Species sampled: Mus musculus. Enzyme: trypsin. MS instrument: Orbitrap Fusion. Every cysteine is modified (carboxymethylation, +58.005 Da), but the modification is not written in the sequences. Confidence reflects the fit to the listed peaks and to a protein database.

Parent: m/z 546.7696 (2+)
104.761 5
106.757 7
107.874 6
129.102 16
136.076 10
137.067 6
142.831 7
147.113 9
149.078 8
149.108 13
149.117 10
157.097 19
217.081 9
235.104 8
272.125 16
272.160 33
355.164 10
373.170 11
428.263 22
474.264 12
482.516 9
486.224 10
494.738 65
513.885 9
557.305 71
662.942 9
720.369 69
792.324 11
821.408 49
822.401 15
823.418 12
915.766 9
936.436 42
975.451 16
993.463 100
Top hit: none found
Observed mass: 1091.525 Da